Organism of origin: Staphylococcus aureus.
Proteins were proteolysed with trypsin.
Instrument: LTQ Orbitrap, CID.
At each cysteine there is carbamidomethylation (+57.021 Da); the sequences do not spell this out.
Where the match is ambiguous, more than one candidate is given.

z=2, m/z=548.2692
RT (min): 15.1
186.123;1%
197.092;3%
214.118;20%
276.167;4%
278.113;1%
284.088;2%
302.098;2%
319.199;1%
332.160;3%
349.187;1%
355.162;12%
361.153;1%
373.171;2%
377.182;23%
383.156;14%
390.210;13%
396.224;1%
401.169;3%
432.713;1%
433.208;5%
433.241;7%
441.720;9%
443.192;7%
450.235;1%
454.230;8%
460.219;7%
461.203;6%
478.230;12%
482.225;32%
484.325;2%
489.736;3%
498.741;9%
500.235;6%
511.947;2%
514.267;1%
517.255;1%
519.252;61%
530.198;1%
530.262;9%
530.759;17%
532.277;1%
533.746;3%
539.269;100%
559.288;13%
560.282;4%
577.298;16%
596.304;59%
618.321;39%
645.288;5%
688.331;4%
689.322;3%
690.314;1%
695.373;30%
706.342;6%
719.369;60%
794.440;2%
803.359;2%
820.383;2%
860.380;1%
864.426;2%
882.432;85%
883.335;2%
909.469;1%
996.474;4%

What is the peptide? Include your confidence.
EGDVVYNTAK (almost certain)

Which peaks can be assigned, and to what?
b3-H2O at 284.088, b3 at 302.098, y3 at 319.199, a4 at 373.171, internal VYN at 377.182, b4-H2O at 383.156, b4 at 401.169, y4 at 433.241, internal VYNT at 478.230, b5-H2O at 482.225, b5 at 500.235, precursor-H2O^2+ at 539.269, y5 at 596.304, b6-H2O at 645.288, y6 at 695.373, y7 at 794.440, b8-H2O at 860.380, y8 at 909.469

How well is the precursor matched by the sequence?
We calculate m/z 548.2695, so the error is -0.5 ppm.

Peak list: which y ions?
y3, y4, y5, y6, y7 and y8.